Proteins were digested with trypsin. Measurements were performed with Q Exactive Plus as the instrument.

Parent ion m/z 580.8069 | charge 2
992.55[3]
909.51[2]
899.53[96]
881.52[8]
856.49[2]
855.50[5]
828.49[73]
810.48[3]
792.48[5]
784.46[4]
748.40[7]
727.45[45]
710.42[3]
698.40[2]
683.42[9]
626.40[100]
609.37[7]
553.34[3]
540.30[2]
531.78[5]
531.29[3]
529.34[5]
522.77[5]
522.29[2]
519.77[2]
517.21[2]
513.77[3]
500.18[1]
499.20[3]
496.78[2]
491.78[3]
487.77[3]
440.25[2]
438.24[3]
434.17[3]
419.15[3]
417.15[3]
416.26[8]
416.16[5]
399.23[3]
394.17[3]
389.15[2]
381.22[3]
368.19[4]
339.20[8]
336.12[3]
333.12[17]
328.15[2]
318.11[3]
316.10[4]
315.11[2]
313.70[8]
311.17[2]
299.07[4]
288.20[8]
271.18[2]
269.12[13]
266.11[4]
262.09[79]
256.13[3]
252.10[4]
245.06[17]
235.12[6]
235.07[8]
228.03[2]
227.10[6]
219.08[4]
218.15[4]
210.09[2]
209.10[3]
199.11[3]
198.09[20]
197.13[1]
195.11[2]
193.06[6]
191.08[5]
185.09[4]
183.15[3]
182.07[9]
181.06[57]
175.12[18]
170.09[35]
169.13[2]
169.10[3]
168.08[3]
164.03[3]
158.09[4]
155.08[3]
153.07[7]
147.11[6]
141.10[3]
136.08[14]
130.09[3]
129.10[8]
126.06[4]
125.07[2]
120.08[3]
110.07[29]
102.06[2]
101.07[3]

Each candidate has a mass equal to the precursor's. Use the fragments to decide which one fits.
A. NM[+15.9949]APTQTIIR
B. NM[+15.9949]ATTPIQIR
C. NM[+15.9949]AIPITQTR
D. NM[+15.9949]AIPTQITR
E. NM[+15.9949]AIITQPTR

B, that is, NM[+15.9949]ATTPIQIR.

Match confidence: secure, 99%
Peak annotations: 101.07 -> imm Q | 158.09 -> y1-NH3 | 175.12 -> y1 | 191.08 -> int(M[+15.9949]A-CO) | 198.09 -> b2-CH4SO | 199.11 -> int(TP) | 219.08 -> int(M[+15.9949]A) | 245.06 -> b2-NH3 | 262.09 -> b2 | 269.12 -> b3-CH4SO | 271.18 -> y2-NH3 | 288.20 -> y2 | 313.70 -> y5++ | 315.11 -> b3-H2O | 316.10 -> b3-NH3 | 333.12 -> b3 | 339.20 -> int(PIQ) | 399.23 -> y3-NH3 | 416.16 -> b4-H2O | 416.26 -> y3 | 417.15 -> b4-NH3 | 434.17 -> b4 | 440.25 -> int(TPIQ) | 517.21 -> b5-H2O | 529.34 -> y4 | 609.37 -> y5-NH3 | 626.40 -> y5 | 710.42 -> y6-NH3 | 727.45 -> y6 | 810.48 -> y7-H2O | 828.49 -> y7 | 881.52 -> y8-H2O | 899.53 -> y8